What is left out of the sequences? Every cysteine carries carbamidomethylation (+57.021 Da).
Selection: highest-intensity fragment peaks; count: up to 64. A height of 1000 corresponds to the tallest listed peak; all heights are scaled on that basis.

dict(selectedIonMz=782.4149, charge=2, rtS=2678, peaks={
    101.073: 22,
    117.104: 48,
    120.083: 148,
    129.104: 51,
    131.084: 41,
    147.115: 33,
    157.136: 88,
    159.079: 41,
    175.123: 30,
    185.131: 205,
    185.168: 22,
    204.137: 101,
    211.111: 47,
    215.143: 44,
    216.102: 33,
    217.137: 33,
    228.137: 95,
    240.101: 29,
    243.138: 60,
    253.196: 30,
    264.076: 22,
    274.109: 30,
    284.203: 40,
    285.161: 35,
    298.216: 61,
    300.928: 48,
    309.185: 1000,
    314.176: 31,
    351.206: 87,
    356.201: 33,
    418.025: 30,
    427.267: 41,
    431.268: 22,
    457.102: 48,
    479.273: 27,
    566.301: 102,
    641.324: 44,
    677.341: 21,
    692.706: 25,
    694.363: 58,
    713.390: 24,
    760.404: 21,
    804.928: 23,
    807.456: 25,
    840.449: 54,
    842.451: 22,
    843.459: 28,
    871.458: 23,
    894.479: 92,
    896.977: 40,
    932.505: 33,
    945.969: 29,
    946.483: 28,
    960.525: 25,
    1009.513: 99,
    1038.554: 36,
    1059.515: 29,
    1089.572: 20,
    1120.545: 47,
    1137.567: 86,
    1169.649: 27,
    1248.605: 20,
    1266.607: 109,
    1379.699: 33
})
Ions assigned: y1 +K (147.115) | y2 +G (204.137) | y3 +F (351.206) | y4 +Q (479.273) | y5 +S (566.301) | y6 +Q (694.363) | y8 +SL (894.479) | y9 +D (1009.513) | y10 +Q (1137.567) | y11 +E (1266.607) | y12 +I (1379.699) | b2 +IA (185.131) | b3 +I (298.216) | y1-H2O (129.104) | y6-NH3 (677.341) | y10-NH3 (1120.545) | y11-H2O (1248.605) | a2 (157.136) | int. AIE (314.176) | immonium Q (101.073) | immonium F (120.083)
Best hit: IAIEQDSLQSQFGK (near certain, 99%)
Mods: none
Calculated monoisotopic mass: 1562.7940 Da
Precursor error: +13.6 ppm
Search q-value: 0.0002
Protein's organism: Carnobacterium divergens

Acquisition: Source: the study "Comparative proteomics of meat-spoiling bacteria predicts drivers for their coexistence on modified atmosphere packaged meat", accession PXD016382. Conditions of this sample: material: bacterial cells; medium: meat simulation medium; time: exponential growth phase. Proteolysis: trypsin. Peptides were fragmented with HCD and the spectra were recorded on Q Exactive HF-X.